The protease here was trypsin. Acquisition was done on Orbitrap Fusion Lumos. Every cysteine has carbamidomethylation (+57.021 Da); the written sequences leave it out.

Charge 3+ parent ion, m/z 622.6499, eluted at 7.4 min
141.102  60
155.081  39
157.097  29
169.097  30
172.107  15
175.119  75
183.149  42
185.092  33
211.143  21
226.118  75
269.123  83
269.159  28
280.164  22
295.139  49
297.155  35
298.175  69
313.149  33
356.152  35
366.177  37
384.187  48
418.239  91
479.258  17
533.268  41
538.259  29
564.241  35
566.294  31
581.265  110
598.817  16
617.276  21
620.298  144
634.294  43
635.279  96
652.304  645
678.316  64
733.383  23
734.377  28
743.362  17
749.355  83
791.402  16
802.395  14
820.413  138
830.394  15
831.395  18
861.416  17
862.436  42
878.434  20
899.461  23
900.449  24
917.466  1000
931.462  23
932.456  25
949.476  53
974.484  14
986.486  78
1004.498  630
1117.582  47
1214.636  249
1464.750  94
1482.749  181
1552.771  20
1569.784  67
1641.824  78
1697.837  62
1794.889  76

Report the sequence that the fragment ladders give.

The neutral mass of the precursor (m/z 622.6499, 3+) is 1864.928 Da.

Here is the y series, read from the C-terminus and starting from water plus a proton (19.018):
y1 175.119: +156.101 = R
y3 418.239: +243.120 = maybe D + K, or G + W, or R + S; order not shown
y4 533.268: +115.029 = D
y5 620.298: +87.030 = S
y6 733.383: +113.085 = L/I
y7 820.413: +87.030 = S
y8 917.466: +97.053 = P
y9 1004.498: +87.032 = S
y10 1117.582: +113.084 = L/I
y11 1214.636: +97.054 = P
y ion 1482.749: +268.113 = maybe H + M; order not shown
y ion 1569.784: +87.035 = S
y ion 1697.837: +128.053 = maybe Q, or A + G; order not shown
y ion 1794.889: +97.052 = P
Beyond the last y ion, up to the whole peptide (MH+): 71.05 = A

With a proton (1.007) as the starting point, the b ladder from the N-terminus reads:
b2 169.097: +168.090 = maybe A + P; order not shown
b3 226.118: +57.021 = G
b4 297.155: +71.037 = A
b5 384.187: +87.032 = S
b7 538.259: +154.072 = maybe G + P; order not shown
b8 652.304: +114.045 = N
b9 749.355: +97.051 = P
b10 862.436: +113.081 = L/I
b11 949.476: +87.040 = S

Combined: APGAS[gap 154.072]NPLSPSLSD[gap 243.120]R. These steps give only the mass of each gap. Any L could be I.

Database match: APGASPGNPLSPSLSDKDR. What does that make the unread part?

154.072 = PG (calculated 154.074)
243.120 = KD (calculated 243.122)
Whole peptide: calculated 1864.928 Da, measured 1864.928.

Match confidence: 0.99
Interpreted peaks:
mz,ion
141.102,a2
155.081,internal PG
157.097,internal SP-CO
169.097,b2
175.119,y1
183.149,internal PL-CO
185.092,internal SP
211.143,internal PL
226.118,b3
269.123,internal PGN
269.159,a4
280.164,internal PLS-H2O
297.155,b4
298.175,internal PLS
313.149,internal PGAS
366.177,b5-H2O
384.187,b5
418.239,y3
479.258,internal PGNPL
533.268,y4
538.259,b7
566.294,internal PGNPLS
598.817,y11-H2O^2
620.298,y5
634.294,b8-H2O
635.279,b8-NH3
652.304,b8
733.383,y6
749.355,b9
802.395,y7-H2O
820.413,y7
862.436,b10
899.461,y8-H2O
917.466,y8
931.462,b11-H2O
949.476,b11
986.486,y9-H2O
1004.498,y9
1117.582,y10
1214.636,y11
1464.750,y14-H2O
1482.749,y14
1569.784,y15
1697.837,y17
1794.889,y18